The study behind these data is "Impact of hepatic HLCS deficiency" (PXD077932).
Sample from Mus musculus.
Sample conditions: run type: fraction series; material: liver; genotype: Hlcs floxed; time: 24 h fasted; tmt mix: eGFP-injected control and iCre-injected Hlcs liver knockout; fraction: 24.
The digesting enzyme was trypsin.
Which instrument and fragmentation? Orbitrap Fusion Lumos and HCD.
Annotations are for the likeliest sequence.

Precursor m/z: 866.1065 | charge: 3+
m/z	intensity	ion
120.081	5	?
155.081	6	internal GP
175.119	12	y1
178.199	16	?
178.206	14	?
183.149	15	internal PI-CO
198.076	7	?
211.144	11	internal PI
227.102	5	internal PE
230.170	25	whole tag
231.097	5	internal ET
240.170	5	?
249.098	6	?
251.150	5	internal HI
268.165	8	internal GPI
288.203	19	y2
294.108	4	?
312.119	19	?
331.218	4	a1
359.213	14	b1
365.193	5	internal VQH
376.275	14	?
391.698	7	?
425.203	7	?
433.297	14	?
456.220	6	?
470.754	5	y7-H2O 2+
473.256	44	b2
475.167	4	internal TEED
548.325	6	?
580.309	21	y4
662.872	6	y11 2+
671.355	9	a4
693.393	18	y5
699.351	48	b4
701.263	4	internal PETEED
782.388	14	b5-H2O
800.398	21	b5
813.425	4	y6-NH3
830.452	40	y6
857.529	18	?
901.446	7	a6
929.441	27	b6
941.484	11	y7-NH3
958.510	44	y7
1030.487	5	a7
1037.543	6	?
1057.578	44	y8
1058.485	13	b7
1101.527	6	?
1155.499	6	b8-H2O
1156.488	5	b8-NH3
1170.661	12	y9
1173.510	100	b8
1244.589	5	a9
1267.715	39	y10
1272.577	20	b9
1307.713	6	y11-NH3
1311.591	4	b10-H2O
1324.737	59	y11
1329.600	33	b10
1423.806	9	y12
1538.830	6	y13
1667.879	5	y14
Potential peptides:
1) [TMT6plex]-ENPETEEDVGPIVQHIYELR (secure)
Modifications: a TMT 6/10/11-plex tag on the N-terminus
Elemental formula: C111[13C]4H179N28[15N]O39
Monoisotopic mass: 2595.3020 Da
Error: -1.6 ppm
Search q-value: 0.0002
Organism: Mus musculus